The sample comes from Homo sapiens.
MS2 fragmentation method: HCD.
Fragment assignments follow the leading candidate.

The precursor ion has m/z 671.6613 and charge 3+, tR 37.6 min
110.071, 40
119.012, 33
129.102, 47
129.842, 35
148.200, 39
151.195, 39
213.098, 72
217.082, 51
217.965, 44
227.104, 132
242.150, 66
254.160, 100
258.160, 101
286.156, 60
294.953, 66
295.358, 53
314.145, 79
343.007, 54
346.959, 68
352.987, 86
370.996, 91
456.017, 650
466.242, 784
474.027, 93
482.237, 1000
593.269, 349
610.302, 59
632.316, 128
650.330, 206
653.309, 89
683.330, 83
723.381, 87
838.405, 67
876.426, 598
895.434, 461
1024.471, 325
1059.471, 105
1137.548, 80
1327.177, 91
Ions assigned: 213.098 y(2) +HG, 314.145 y(3) +T, 482.237 y(5) +PA, 610.302 y(6) +Q, 723.381 y(7) +L, 838.405 y(8) +D, 895.434 y(9) +G, 1024.471 y(10) +E, 1137.548 y(11) +I, 254.160 b(2) +PR, 466.242 b(4) +PD, 650.330 b(6) +PS, 876.426 b(8) +PE, 593.269 y(6)-NH3, 632.316 b(6)-H2O, 227.104 int PE, 242.150 int LQ, 110.071 imm(H)
Top hit: PRPDPSPEIEGDLQPATHG (confidence 99%)
PTMs: none
Intensity explained: 70%
Backbone bonds with an ion: 12 of 18
Protein match: NADH dehydrogenase [ubiquinone] 1 alpha subcomplex subunit 8 (NDUFA8, P51970)
Position in protein: 146-164
Organism: Homo sapiens
Neutral mass: 2011.962 Da